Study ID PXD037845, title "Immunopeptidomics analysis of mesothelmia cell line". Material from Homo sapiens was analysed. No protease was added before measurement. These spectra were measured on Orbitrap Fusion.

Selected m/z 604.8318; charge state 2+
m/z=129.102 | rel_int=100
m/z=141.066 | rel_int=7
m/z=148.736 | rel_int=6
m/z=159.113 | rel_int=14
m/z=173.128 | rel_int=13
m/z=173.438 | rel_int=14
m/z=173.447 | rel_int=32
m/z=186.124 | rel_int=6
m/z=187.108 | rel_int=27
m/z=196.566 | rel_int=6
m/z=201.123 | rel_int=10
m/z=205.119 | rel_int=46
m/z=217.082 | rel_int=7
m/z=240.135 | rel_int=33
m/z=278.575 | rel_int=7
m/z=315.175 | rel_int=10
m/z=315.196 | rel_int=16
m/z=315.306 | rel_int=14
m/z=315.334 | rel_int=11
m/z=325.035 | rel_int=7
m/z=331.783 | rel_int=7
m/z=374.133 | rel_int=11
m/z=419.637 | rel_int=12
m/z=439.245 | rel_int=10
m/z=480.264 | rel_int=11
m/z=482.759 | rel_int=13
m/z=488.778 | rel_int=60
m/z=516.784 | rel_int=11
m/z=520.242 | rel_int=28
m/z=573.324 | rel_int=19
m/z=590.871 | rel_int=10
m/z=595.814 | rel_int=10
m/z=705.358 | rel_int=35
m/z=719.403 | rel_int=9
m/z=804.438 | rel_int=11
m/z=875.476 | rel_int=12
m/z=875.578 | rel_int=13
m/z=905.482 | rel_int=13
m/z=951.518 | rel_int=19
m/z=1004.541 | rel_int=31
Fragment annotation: 205.119 y_2 +SV, 951.518 y_9, 520.242 b_4, 705.358 b_6 +GK, 905.482 b_8 +SL, 1004.541 b_9 +V, 187.108 y_2-H2O, 240.135 b_2-H2O
Ranked matches:
1) KEFDGKSLVSV	99%
Elemental formula: C54H89N13O18
Calculated mass: 1207.6449 Da
Cleavages seen: 5 of 10
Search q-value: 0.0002
Precursor neutral mass: 1207.649 Da
Order not fixed by the main ion series: K1-E2, F3-D4, G5-K6, S7-L8, S10-V11